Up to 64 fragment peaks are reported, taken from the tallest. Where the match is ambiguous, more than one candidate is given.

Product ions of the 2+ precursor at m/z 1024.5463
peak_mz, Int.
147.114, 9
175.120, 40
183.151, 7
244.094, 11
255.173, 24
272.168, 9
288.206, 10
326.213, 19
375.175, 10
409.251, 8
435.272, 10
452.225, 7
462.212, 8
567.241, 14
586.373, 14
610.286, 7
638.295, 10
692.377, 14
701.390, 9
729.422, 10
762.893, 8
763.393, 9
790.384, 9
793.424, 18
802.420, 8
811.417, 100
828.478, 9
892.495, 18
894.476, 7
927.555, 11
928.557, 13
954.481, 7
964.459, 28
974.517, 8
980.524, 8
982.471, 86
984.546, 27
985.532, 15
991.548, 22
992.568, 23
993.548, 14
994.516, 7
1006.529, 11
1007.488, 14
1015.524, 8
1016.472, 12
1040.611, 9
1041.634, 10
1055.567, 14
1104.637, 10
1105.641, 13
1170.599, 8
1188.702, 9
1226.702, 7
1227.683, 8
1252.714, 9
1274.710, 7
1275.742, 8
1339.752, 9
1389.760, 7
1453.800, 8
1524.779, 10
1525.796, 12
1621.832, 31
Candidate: (+27.99)-ILATPPQEDAPSVDIANIR
Conf.: 85%
Lower-ranked matches: something else (15%)
Modified residues: formylation on the N-terminus | Formula: C89H146N24O31 | Monoisotopic mass: 2047.0586 Da | Bonds covered: 10 of 18 | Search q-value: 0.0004 | Organism: Homo sapiens | Observed mass: 2047.078 Da
Ions assigned:
175.120  y1
255.173  b2
288.206  y2
326.213  b3
409.251  b4-H2O
586.373  y5
701.390  y6
762.893  y14²⁺
763.393  y14²⁺ 13C
802.420  y15-H2O²⁺
811.417  y15²⁺
984.546  y9
1015.524  parent-H2O²⁺
1170.599  y11
1524.779  y14
1621.832  y15

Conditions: The origin of the sample is Homo sapiens. Conditions of this sample: material: kidney biopsy, formalin-fixed paraffin-embedded; clinical group: focal segmental glomerulosclerosis (children). Cleaved with trypsin. Instrument: Q Exactive HF; fragmentation: HCD.